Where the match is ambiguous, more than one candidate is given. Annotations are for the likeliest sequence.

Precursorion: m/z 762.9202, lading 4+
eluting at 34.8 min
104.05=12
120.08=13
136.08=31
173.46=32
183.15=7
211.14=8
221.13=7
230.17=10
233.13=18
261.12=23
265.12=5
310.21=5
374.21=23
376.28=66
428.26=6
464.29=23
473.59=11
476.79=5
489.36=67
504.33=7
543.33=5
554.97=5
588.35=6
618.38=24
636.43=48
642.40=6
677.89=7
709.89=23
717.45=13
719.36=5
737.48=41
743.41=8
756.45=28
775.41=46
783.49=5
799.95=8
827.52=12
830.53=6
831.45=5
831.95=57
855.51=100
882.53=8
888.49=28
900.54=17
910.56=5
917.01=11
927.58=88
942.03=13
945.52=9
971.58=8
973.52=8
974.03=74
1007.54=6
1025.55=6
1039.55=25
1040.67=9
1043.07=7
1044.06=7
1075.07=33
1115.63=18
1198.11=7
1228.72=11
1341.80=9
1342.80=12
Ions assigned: 104.05 immonium M, 120.08 immonium F, 136.08 immonium Y, 230.17 cleaved tag, 265.12 internal-YT, 376.28 y1, 489.36 y2, 588.35 b6(2+), 636.43 y3, 709.89 b8(2+), 719.36 b4, 737.48 y4, 775.41 b9(2+), 831.95 b10(2+), 882.53 y5-H2O, 888.49 b11(2+), 900.54 y5, 917.01 b12(2+), 945.52 b13(2+), 971.58 y6, 974.03 b14(2+), 1039.55 b15(2+), 1075.07 b16(2+), 1198.11 b18-H2O(2+)
Ranked matches:
1) (tmt)-NM(ox)LDK(tmt)VNEMIIGGGMAYTFLK(tmt)	0.99
Precursor mass error: +1.7 ppm | Matched intensity: 52% | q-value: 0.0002 | From protein: Phosphoglycerate kinase 2 (PGK2, P07205) | Location: 226-246 | Protein's organism: Homo sapiens | Measured neutral mass: 3047.652 Da | Order not fixed by the main ion series: N1-D4, K5-V6, N7-E8

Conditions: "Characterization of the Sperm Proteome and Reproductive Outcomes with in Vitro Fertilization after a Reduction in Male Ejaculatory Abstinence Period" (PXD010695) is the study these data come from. Species sampled: Homo sapiens. Sample conditions: material: sperm from semen; clinical group: normal. Digestion was done with trypsin. Instrument used: Orbitrap Fusion. Fragmentation used: HCD.